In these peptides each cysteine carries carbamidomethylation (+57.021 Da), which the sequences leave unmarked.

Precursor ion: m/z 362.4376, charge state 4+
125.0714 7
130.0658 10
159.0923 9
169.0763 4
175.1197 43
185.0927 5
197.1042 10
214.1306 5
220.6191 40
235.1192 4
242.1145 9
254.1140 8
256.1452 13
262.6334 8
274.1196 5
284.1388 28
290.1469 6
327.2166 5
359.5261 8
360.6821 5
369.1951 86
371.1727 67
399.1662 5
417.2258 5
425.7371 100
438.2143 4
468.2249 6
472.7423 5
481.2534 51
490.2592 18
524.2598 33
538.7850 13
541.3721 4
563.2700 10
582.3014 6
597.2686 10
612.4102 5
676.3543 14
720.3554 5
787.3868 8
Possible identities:
* PWSPELGRPHDR	0.99
Calculated monoisotopic mass: 1445.7164 Da | Precursor mass error: +3.4 ppm | Share of listed intensity explained: 79% | Bond coverage: 8 of 11 | Protein's organism: Homo sapiens
Fragment ions: 175.1197 y1 +R; 290.1469 y2 +D; 524.2598 y4 +PH; 262.6334 y4^2+; 369.1951 y6^2+ +GR; 425.7371 y7^2+ +L; 490.2592 y8^2+ +E; 538.7850 y9^2+ +P; 359.5261 y9^3+; 582.3014 y10^2+ +S; 284.1388 b2 +PW; 371.1727 b3 +S; 468.2249 b4 +P; 597.2686 b5 +E; 720.3554 y6-NH3; 360.6821 y6-NH3^2+; 417.2258 y7-NH3^2+; 481.2534 y8-H2O^2+; 256.1452 a2; 185.0927 int SP; 214.1306 int GR; 235.1192 int PH; 274.1196 int WS; 327.2166 int LGR; 159.0923 immonium W

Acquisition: The sample is from Homo sapiens. Note that fragmentation was by HCD.